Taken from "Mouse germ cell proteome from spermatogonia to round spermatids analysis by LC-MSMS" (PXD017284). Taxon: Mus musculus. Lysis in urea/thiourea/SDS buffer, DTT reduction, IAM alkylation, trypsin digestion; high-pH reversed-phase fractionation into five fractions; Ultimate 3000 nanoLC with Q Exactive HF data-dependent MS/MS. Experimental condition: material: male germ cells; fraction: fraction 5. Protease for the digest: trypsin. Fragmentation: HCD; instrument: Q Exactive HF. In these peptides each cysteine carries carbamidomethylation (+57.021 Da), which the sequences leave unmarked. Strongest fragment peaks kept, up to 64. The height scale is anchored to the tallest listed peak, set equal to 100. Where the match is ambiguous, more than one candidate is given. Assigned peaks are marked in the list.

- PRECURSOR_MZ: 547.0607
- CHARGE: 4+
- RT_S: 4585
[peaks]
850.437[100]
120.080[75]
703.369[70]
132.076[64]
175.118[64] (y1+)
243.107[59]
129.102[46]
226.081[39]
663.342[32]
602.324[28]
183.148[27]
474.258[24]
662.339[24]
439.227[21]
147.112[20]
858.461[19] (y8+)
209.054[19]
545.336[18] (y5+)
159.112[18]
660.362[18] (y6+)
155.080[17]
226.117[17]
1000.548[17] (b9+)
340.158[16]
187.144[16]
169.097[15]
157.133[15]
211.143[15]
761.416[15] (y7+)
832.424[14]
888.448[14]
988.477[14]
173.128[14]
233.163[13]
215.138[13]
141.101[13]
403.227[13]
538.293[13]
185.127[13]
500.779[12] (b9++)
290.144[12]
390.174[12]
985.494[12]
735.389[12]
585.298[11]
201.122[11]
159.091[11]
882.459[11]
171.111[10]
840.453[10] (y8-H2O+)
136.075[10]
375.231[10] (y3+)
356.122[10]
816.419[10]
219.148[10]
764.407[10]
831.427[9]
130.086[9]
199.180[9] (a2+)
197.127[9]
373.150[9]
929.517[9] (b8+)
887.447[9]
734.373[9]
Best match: LLHHLSDLALTLPTDAVSIR
Confidence: strong
Monoisotopic mass: 2184.2267 Da; Precursor mass error: -5.9 ppm; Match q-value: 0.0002; From protein: N(6)-adenosine-methyltransferase catalytic subunit METTL3 (Mettl3, Q8C3P7); Protein positions: 82-101; Protein's organism: Mus musculus; Measured neutral mass: 2184.214 Da; Order not shown by the fragments: L1-L8, L10-L12, A16-V17, S18-I19